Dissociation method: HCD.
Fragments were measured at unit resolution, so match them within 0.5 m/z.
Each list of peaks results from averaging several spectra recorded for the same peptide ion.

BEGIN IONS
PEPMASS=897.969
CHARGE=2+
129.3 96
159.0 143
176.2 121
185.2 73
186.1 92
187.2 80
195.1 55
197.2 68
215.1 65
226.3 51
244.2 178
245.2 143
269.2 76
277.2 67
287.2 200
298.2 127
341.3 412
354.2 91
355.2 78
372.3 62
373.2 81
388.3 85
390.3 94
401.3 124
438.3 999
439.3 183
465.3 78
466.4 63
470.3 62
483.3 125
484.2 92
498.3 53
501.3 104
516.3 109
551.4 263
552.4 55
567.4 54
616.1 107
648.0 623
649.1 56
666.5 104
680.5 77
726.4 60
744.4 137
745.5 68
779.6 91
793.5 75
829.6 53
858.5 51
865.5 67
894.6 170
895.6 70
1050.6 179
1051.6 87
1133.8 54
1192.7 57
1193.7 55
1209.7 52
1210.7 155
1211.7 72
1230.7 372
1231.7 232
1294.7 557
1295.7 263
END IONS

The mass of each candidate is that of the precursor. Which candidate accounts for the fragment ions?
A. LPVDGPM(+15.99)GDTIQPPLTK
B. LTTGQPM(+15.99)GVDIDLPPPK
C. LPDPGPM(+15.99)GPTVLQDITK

The answer is LTTGQPM(+15.99)GVDIDLPPPK, option B. b and y ions matched: 1 for A, 14 for B and 0 for C.

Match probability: 0.99
Peak annotations: y1-H2O = 129.3, b2-H2O = 197.2, b2 = 215.1, y2-H2O = 226.3, y2 = 244.2, b3-H2O = 298.2, y3 = 341.3, b4 = 373.2, y4 = 438.3, y4 M+1 = 439.3, b5-H2O = 483.3, b5 = 501.3, y5 = 551.4, y5 M+1 = 552.4, y12^2+ = 648.0, y6 = 666.5, y7 = 779.6, y8 = 894.6, y8 M+1 = 895.6, y10 = 1050.6, y10 M+1 = 1051.6, y12 = 1294.7, y12 M+1 = 1295.7